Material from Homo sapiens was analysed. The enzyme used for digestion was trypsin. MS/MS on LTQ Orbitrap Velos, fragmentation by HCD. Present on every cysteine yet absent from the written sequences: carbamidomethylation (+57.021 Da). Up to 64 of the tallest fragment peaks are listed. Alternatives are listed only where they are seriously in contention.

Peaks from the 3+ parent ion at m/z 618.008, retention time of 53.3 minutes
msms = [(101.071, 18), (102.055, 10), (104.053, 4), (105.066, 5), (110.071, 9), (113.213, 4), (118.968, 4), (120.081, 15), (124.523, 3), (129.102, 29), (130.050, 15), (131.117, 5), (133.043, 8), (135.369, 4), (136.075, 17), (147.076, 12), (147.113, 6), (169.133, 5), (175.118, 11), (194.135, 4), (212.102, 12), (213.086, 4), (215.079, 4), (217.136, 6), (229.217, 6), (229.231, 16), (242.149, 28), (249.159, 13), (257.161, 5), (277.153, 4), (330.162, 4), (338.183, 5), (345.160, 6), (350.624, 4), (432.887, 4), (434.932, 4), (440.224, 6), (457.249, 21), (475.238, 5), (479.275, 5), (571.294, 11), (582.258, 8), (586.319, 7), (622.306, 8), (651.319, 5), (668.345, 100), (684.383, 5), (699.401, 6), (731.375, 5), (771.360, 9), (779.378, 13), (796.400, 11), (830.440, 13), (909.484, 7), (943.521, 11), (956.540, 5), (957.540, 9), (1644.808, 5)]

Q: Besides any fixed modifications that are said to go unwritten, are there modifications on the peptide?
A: None.

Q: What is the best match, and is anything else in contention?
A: IMKQTEVLLQPNPNAR, probability 99%

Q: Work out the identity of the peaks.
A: immonium Q (101.07), immonium E (102.06), immonium M (104.05), y1+ (175.12), a2+ (217.14), internal TEV (330.16), y4-NH3+ (440.22), y4+ (457.25), y5+ (571.29), y6-NH3+ (651.32), y6+ (668.35), b6+ (731.38), y7-NH3+ (779.38), y7+ (796.40), b7+ (830.44), y8+ (909.48), b8+ (943.52)

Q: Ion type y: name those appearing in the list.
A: y1, y4, y5, y6, y7 and y8.

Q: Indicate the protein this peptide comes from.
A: Endophilin-B1 (SH3GLB1, Q9Y371), residues 59 to 74.

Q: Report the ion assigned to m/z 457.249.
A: m/z: 457.249 | Ion: y4+ | Description: the last 4 residues (PNAR), charge 1+